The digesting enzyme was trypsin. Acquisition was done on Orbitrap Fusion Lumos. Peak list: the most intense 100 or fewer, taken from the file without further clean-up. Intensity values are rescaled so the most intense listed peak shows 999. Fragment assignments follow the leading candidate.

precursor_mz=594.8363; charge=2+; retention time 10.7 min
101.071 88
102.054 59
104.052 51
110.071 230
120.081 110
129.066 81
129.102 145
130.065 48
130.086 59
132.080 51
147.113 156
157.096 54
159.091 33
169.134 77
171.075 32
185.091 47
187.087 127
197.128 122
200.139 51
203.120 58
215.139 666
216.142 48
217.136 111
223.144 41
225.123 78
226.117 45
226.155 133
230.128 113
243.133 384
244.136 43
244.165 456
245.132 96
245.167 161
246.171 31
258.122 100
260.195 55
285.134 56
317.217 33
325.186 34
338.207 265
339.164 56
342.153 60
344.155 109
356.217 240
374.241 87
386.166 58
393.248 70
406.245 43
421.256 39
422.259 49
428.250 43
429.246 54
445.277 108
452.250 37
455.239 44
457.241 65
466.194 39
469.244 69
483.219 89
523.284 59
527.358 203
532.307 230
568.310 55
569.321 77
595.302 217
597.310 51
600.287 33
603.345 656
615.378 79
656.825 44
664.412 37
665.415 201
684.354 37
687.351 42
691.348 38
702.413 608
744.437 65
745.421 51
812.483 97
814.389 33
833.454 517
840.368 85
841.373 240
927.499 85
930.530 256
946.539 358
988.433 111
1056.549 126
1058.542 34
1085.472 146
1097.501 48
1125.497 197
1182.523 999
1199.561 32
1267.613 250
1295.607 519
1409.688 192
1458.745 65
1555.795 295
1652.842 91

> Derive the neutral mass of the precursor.
1187.658 Da, i.e. (m/z − 1.00728) × 2.

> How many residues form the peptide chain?
Length: 11 residues.

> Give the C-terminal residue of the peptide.
It is lysine (K).

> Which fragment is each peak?
147.113 (y1); 260.195 (y2); 374.241 (y3); 445.277 (y4); 532.307 (y5); 603.345 (y6); 702.413 (y7); 833.454 (y8); 946.539 (y9); 243.133 (b2); 356.217 (b3); 129.102 (y1-H2O); 130.086 (y1-NH3); 428.250 (y4-NH3); 225.123 (b2-H2O); 338.207 (b3-H2O); 469.244 (b4-H2O); 568.310 (b5-H2O); 102.054 (a1); 215.139 (a2); 344.155 (ASAN internal); 104.052 (immonium M); 216.142 (a2 13C); 244.136 (b2 13C)

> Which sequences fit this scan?
EILMVASANIK, 99%

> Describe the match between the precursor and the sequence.
Compared with the calculated m/z (594.8365), the error amounts to -0.3 ppm.

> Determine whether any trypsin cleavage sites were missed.
The peptide contains none.